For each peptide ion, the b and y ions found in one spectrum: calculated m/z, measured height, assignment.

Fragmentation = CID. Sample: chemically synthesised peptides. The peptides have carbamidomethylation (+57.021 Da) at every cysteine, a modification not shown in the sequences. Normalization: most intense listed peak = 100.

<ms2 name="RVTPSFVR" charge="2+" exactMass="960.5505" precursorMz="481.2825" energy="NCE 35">
<mass>175.119 256.177 274.187 303.174 344.692 353.698 357.224 394.227 403.232 421.256 454.277 508.288 541.309 605.341 688.378 706.388 787.446 805.457</mass>
<I>62 4 5 2 5 2 11 1 1 3 1 2 17 33 79 44 100 65</I>
<label>"y1" "b2" "y2" "y5 2+" "b6 2+" "y6 2+" "b3" "b7 2+" "y7 2+" "y3" "b4" "y4" "b5" "y5" "b6" "y6" "b7" "y7"</label>
</ms2>

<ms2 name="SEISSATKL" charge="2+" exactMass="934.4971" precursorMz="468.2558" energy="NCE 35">
<mass>132.102 217.082 260.160 260.197 330.166 360.219 361.245 402.709 417.198 424.740 432.282 504.230 519.314 575.267 606.346 676.315 719.430 804.410 848.472</mass>
<I>1 73 7 7 30 9 9 46 12 4 14 3 22 6 85 14 100 33 1</I>
<label>"y1" "b2" "y5 2+" "y2" "b3" "y7 2+" "y3" "b8 2+" "b4" "y8 2+" "y4" "b5" "y5" "b6" "y6" "b7" "y7" "b8" "y8"</label>
</ms2>

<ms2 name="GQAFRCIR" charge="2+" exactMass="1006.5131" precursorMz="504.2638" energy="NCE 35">
<mass>175.119 186.087 257.124 280.651 288.203 302.671 360.666 376.205 404.193 411.724 448.234 475.753 560.294 604.335 720.325 751.403 822.440 833.409 950.499</mass>
<I>59 53 30 1 19 4 2 15 4 27 64 13 21 4 29 4 4 100 1</I>
<label>"y1" "b2" "b3" "b5 2+" "y2" "y4 2+" "b6 2+" "y5 2+" "b4" "y6 2+" "y3" "y7 2+" "b5" "y4" "b6" "y5" "y6" "b7" "y7"</label>
</ms2>

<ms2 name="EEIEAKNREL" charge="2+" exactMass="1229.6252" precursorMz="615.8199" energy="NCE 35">
<mass>259.092 261.145 330.195 365.714 372.177 417.246 430.235 485.751 486.777 501.219 531.289 550.273 551.299 572.256 659.383 700.351 730.421 814.394 859.463 970.495 972.547 1099.538</mass>
<I>16 1 1 19 6 14 11 16 100 6 53 55 21 11 44 2 64 3 40 2 11 1</I>
<label>"b2" "y2" "y5 2+" "y6 2+" "b3" "y3" "y7 2+" "b8 2+" "y8 2+" "b4" "y4" "b9 2+" "y9 2+" "b5" "y5" "b6" "y6" "b7" "y7" "b8" "y8" "b9"</label>
</ms2>

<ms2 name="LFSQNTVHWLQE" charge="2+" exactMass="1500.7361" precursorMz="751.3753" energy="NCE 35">
<mass>261.160 276.119 348.192 389.203 406.208 476.250 513.754 557.277 575.282 577.783 590.293 613.819 621.299 677.849 691.341 694.833 712.341 790.409 811.410 912.457 927.468 1026.500 1113.548 1154.559 1226.632 1241.591 1354.690 1388.659</mass>
<I>5 16 2 3 1 2 1 6 9 3 7 43 26 99 5 6 30 7 8 8 16 9 13 3 100 19 3 1</I>
<label>"b2" "y2" "b3" "y3" "y6 2+" "b4" "y8 2+" "b9 2+" "y4" "y9 2+" "b5" "b10 2+" "y10 2+" "b11 2+" "b6" "y11 2+" "y5" "b7" "y6" "y7" "b8" "y8" "b9" "y9" "b10" "y10" "b11" "y11"</label>
</ms2>

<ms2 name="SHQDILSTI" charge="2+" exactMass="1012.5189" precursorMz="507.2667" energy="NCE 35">
<mass>225.098 233.150 234.596 291.138 320.182 347.680 353.157 391.196 433.266 441.719 468.184 546.350 581.268 661.377 694.352 781.384 789.435 882.432 926.494</mass>
<I>2 31 2 1 40 1 1 1 100 38 3 1 43 1 95 46 1 34 1</I>
<label>"b2" "y2" "b4 2+" "b5 2+" "y3" "b6 2+" "b3" "b7 2+" "y4" "b8 2+" "b4" "y5" "b5" "y6" "b6" "b7" "y7" "b8" "y8"</label>
</ms2>

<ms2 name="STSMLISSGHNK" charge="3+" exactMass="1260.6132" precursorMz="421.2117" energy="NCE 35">
<mass>131.081 147.113 189.087 228.122 261.156 271.638 276.119 315.154 371.696 398.215 407.159 428.238 455.236 493.758 501.240 520.244 537.274 542.268 558.261 587.798 629.300 633.328 742.384 807.392 855.468 1001.472</mass>
<I>1 1 10 1 2 1 1 4 2 1 1 2 1 5 1 1 100 2 1 5 5 1 1 1 1 1</I>
<label>"y2 2+" "y1" "b2" "y4 2+" "y2" "y5 2+" "b3" "y6 2+" "y7 2+" "y3" "b4" "y8 2+" "y4" "y9 2+" "b10 2+" "b5" "y10 2+" "y5" "b11 2+" "y11 2+" "y6" "b6" "y7" "b8" "y8" "b10"</label>
</ms2>

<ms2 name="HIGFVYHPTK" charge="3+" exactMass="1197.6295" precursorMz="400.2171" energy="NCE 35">
<mass>126.079 147.113 173.110 228.124 241.640 248.160 251.150 277.658 308.172 323.171 345.213 359.190 372.706 427.719 446.240 455.240 474.751 476.245 482.272 526.769 531.293 554.309 645.336 717.372 744.404 854.431 891.472 948.494 951.484</mass>
<I>1 8 1 1 17 6 35 1 3 15 100 1 13 39 9 45 92 2 27 24 45 52 44 55 14 6 2 2 1</I>
<label>"b2 2+" "y1" "y3 2+" "b4 2+" "y4 2+" "y2" "b2" "b5 2+" "b3" "y5 2+" "y3" "b6 2+" "y6 2+" "b7 2+" "y7 2+" "b4" "y8 2+" "b8 2+" "y4" "b9 2+" "y9 2+" "b5" "y5" "b6" "y6" "b7" "y7" "y8" "b8"</label>
</ms2>

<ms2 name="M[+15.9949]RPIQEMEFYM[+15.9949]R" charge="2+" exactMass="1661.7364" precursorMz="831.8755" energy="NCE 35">
<mass>304.144 322.154 386.195 401.197 451.715 485.218 511.210 514.281 516.236 575.239 589.770 631.781 632.286 642.339 671.302 680.307 744.820 758.358 761.329 771.382 892.369 902.422 1021.412 1031.465 1149.470 1178.533 1262.554 1341.597 1359.607 1488.632</mass>
<I>17 5 3 2 6 11 7 8 2 4 7 4 75 19 10 26 10 35 18 71 45 7 12 100 7 15 3 21 56 10</I>
<label>"b2" "y2" "b6 2+" "b3" "b7 2+" "y3" "y7 2+" "b4" "b8 2+" "y8 2+" "b9 2+" "y9 2+" "y4" "b5" "b10 2+" "y10 2+" "b11 2+" "y11 2+" "y5" "b6" "y6" "b7" "y7" "b8" "y8" "b9" "y9" "b10" "y10" "b11"</label>
</ms2>

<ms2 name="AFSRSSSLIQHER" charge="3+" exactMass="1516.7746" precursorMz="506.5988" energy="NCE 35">
<mass>175.119 219.113 221.114 275.143 285.143 304.162 306.145 341.685 362.175 398.227 418.717 441.220 462.246 475.259 485.259 528.775 539.288 549.278 569.279 607.817 636.310 650.342 672.339 682.363 723.342 723.876 795.447 836.426 882.479 949.510 969.511 1056.543 1077.569</mass>
<I>9 3 7 1 4 14 1 20 1 4 9 66 4 9 3 2 3 1 100 8 4 44 21 29 19 10 2 77 1 18 1 1 7</I>
<label>"y1" "b2" "y3 2+" "b5 2+" "y4 2+" "y2" "b3" "y5 2+" "b7 2+" "y6 2+" "b8 2+" "y3" "b4" "b9 2+" "y8 2+" "y9 2+" "b10 2+" "b5" "y4" "b11 2+" "b6" "y11 2+" "b12 2+" "y5" "b7" "y12 2+" "y6" "b8" "y7" "b9" "y8" "y9" "b10"</label>
</ms2>

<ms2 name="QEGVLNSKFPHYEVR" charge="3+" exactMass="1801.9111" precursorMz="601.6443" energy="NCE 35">
<mass>175.119 202.119 258.108 274.187 315.130 352.180 400.706 403.230 414.198 428.730 474.240 502.264 527.282 538.288 566.293 581.804 619.320 638.825 641.325 695.367 703.352 728.357 744.902 765.373 773.412 800.405 814.907 837.934 856.452 947.473 1003.521 1075.568 1100.573 1276.643</mass>
<I>3 1 10 62 2 20 24 6 6 2 32 4 7 15 21 30 1 62 1 100 9 2 7 25 55 40 1 14 3 9 2 1 1 1</I>
<label>"y1" "y3 2+" "b2" "y2" "b3" "y5 2+" "y6 2+" "y3" "b4" "b8 2+" "y7 2+" "b9 2+" "b5" "y8 2+" "y4" "y9 2+" "b11 2+" "y10 2+" "b6" "y11 2+" "y5" "b7" "y12 2+" "b13 2+" "y13 2+" "y6" "b14 2+" "y14 2+" "b8" "y7" "b9" "y8" "b10" "y10"</label>
</ms2>

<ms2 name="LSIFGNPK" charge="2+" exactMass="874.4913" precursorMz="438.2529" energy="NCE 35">
<mass>147.113 201.123 208.119 244.166 281.653 314.207 338.195 358.208 381.711 415.230 461.276 518.297 562.298 632.340 675.382 729.393 762.414</mass>
<I>1 16 1 3 1 3 20 2 2 28 4 1 100 1 47 1 17</I>
<label>"y1" "b2" "y4 2+" "y2" "y5 2+" "b3" "y6 2+" "y3" "y7 2+" "y4" "b4" "b5" "y5" "b6" "y6" "b7" "y7"</label>
</ms2>

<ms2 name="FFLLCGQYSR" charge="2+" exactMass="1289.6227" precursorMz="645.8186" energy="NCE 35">
<mass>262.151 295.144 305.651 385.666 408.228 425.214 442.208 498.750 521.312 553.273 572.284 610.294 681.343 738.364 770.325 866.423 883.409 996.493 1029.486 1116.518 1143.562</mass>
<I>6 44 1 5 44 15 2 20 17 5 7 48 12 2 100 7 65 47 5 3 1</I>
<label>"y2" "b2" "y5 2+" "y6 2+" "b3" "y3" "y7 2+" "y8 2+" "b4" "y4" "y9 2+" "y5" "b5" "b6" "y6" "b7" "y7" "y8" "b8" "b9" "y9"</label>
</ms2>

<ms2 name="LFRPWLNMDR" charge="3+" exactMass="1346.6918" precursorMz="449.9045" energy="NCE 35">
<mass>175.119 209.134 211.097 261.160 268.118 290.146 324.660 350.700 407.242 417.261 421.186 464.264 466.226 529.784 535.229 544.277 587.297 617.811 648.313 700.393 813.477 834.393 927.520 931.445</mass>
<I>7 1 2 11 11 13 6 9 83 8 30 13 8 5 100 68 5 85 5 23 11 1 2 1</I>
<label>"y1" "b3 2+" "y3 2+" "b2" "y4 2+" "y2" "y5 2+" "b5 2+" "b6 2+" "b3" "y3" "b7 2+" "y7 2+" "b8 2+" "y4" "y8 2+" "b9 2+" "y9 2+" "y5" "b5" "b6" "y6" "b7" "y7"</label>
</ms2>